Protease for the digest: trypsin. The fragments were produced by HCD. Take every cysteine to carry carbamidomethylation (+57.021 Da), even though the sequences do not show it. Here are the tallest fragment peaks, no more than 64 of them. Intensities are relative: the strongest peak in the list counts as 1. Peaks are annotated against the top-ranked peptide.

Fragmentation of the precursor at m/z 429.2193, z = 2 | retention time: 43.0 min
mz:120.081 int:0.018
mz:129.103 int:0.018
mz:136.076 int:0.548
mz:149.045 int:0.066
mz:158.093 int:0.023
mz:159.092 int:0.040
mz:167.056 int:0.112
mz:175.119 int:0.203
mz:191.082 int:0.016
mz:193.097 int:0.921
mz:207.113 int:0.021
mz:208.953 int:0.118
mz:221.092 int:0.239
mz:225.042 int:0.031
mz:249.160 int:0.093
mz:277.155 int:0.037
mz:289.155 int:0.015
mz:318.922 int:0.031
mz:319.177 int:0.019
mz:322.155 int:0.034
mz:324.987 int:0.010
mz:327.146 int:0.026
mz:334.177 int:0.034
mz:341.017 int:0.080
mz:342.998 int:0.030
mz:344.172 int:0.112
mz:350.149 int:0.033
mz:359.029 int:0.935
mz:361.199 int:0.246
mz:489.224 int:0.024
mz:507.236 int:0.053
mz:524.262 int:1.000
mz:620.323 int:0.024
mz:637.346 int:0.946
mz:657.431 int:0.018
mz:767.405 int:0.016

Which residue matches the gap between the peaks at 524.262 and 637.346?
The separation is 113.084, consistent with leucine or isoleucine (L/I) at residue mass 113.084.

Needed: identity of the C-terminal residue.
Arginine (R)

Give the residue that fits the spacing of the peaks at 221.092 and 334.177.
Measured gap 113.085 versus residue mass 113.084: a match to leucine or isoleucine (L/I).

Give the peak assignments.
mz,ion
175.12,y1 +R
361.20,y2 +W
524.26,y3 +Y
637.35,y4 +I
319.18,y4(2+)
221.09,b2 +GY
334.18,b3 +I
158.09,y1-NH3
344.17,y2-NH3
507.24,y3-NH3
620.32,y4-NH3
193.10,a2
249.16,internal YI-CO
277.16,internal YI
322.16,internal YW-CO
350.15,internal YW
136.08,Imm-Y
159.09,Imm-W

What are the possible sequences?
GYIYWR (0.90)